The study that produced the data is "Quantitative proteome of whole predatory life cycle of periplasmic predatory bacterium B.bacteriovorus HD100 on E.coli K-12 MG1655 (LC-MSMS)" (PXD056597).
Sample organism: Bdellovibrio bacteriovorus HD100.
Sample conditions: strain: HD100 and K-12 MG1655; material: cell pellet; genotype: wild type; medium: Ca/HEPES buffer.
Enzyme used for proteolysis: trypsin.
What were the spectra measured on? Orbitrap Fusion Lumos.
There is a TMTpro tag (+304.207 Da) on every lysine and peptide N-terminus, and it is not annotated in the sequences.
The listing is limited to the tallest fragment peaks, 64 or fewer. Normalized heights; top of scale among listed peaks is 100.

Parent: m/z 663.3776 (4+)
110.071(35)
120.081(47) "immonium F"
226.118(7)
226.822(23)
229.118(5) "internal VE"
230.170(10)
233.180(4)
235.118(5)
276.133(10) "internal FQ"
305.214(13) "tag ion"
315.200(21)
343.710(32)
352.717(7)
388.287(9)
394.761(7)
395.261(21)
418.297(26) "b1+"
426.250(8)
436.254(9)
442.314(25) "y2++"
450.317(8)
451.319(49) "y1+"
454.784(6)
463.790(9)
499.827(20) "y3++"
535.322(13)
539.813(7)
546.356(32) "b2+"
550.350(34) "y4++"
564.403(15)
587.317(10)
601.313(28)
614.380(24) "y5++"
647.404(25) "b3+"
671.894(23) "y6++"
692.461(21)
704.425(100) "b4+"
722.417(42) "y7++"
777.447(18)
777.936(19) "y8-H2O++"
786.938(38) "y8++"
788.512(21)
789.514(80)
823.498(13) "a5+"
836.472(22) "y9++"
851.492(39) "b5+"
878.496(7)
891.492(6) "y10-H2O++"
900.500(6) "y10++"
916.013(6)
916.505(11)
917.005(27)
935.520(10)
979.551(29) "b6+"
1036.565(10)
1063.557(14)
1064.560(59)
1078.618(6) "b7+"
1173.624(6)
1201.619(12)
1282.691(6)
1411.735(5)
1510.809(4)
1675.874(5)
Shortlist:
1) LQTGFQVETDQTDKK (0.99)
Formula: C98[13C]21H195N23[15N]6O37 | Explained intensity: 51% | Bond coverage: 14 of 14
Probably co-isolated: MVLETGEHPGALK/3 at m/z 664.05, with b2+ = 535.322; y2+ = 564.403; y4+ = 692.461; b4+ = 777.447; y5+ = 789.514; b5+ = 878.496; b6+ = 935.520; b7+ = 1064.560; b8+ = 1201.619